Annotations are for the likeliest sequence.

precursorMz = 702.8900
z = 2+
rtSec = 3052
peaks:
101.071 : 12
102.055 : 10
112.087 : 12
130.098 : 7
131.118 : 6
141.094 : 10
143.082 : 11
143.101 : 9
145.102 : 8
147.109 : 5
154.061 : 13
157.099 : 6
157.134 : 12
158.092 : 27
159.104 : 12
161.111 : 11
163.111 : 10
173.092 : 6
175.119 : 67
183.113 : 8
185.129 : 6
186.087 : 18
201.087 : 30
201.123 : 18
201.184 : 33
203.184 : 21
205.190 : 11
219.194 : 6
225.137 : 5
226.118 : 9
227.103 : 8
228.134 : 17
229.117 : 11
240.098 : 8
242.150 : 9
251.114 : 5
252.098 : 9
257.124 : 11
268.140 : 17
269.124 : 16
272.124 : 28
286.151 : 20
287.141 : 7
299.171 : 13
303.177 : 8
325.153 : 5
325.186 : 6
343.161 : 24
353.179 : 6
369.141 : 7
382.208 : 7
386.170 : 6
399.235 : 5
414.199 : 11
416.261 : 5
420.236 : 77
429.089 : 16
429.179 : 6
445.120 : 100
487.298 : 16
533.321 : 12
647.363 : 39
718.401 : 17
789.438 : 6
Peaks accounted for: y1 = 175.12, y2 = 303.18, y3 = 416.26, y4 = 487.30, b1 = 420.24, b2 = 533.32, b3 = 647.36, b4 = 718.40, b5 = 789.44, y1-NH3 = 158.09, y2-NH3 = 286.15, y3-NH3 = 399.24, int. NAA = 257.12, int. AAE = 272.12, int. LNA = 299.17, int. AAEA = 343.16, int. NAAE = 386.17, immonium Q = 101.07, immonium E = 102.06, immonium R-NH3 = 112.09
Sequences that fit:
1) [+304.2054]-DLNAAEALQR (prob. 0.99)
Modified residues: an iTRAQ 8-plex tag on the N-terminus; Precursor error: -1.5 ppm; Intensity explained: 42%; Bonds covered: 9 of 9; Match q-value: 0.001; Stretches of unproven order: none

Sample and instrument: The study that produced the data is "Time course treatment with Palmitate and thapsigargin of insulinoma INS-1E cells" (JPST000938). The sample was taken from Rattus rattus. The digesting enzyme was trypsin. Run on LTQ Orbitrap Velos, fragmented with HCD.